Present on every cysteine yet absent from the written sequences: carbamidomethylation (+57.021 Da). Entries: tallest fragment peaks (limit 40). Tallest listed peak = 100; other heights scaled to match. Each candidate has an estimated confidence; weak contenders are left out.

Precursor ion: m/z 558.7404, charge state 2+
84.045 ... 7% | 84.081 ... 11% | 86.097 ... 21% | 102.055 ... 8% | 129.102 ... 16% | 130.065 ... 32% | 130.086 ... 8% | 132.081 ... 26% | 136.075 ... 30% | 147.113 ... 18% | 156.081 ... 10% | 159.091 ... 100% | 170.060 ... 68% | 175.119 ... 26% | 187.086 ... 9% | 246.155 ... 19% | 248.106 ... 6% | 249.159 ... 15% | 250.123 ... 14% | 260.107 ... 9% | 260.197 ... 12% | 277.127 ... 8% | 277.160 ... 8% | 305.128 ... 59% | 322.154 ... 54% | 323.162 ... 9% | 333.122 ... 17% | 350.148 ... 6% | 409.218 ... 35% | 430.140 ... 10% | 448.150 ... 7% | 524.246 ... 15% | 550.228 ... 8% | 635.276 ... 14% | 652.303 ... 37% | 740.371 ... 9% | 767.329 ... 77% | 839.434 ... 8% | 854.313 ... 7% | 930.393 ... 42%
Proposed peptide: WYDQDYAR
Conf.: 0.99
Also possible: none in contention
Chemical formula: C51H65N13O16
Monoisotopic mass: 1115.4672 Da
Intensity explained: 52%
Cleavages seen: 7 of 7
From protein: DNA (cytosine-5)-methyltransferase 1 (DNMT1, P26358)
Observed mass: 1115.466 Da
Order taken from the database: none
Explained peaks: 84.045 is imm Q-NH3, 136.075 is imm Y, 159.091 is imm W, 175.119 is y1, 246.155 is y2, 322.154 is a2, 350.148 is b2, 409.218 is y3, 524.246 is y4, 550.228 is parent-NH3++, 635.276 is y5-NH3, 652.303 is y5, 767.329 is y6, 930.393 is y7

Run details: Organism of origin: Homo sapiens. Sample details: strain: K562; treatment: none (nuclear proteome); extract: nuclear extract, FASP digest; method: label-free, SAX fractionation; fraction: SAX pH 3. Fragmentation method: HCD.